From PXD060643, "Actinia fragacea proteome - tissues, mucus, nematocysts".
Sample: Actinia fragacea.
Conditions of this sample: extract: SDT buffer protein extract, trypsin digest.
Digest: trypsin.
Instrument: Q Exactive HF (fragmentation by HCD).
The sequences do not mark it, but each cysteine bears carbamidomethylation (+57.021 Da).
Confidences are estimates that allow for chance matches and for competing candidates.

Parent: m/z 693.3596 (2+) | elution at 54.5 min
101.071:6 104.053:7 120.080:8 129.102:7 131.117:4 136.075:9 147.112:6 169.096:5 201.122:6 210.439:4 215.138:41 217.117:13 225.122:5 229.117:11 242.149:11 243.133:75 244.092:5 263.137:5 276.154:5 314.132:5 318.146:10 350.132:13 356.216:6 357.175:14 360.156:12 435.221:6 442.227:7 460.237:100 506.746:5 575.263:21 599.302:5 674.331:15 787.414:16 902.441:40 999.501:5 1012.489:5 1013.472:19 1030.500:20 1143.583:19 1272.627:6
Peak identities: 147.112 is y1 +K, 276.154 is y2 +E, 460.237 is y4 +PS, 575.263 is y5 +D, 674.331 is y6 +V, 787.414 is y7 +L, 902.441 is y8 +D, 1030.500 is y9 +Q, 1143.583 is y10 +I, 1272.627 is y11 +E, 243.133 is b2 +IE, 356.216 is b3 +I, 599.302 is b5 +QD, 129.102 is y1-H2O, 442.227 is y4-H2O, 1012.489 is y9-H2O, 1013.472 is y9-NH3, 506.746 is y9-H2O++, 225.122 is b2-H2O, 215.138 is a2, 201.122 is internal DL-CO, 229.117 is internal DL, 242.149 is internal IQ, 244.092 is internal QD, 314.132 is internal PSE, 357.175 is internal IQD, 101.071 is imm Q
Best candidate: IEIQDLVDPSEK [0.99]
Mass error: -2.8 ppm | Cleavages seen: 10 of 11 | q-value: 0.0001 | Protein match: Hypoxia up-regulated protein 1 (LOC116287920, A0A6P8H4W9) | Protein positions: 513-524 | Precursor neutral mass: 1384.705 Da | Termini: one end was not made by the enzyme | Residues the ladder does not order: P9-S10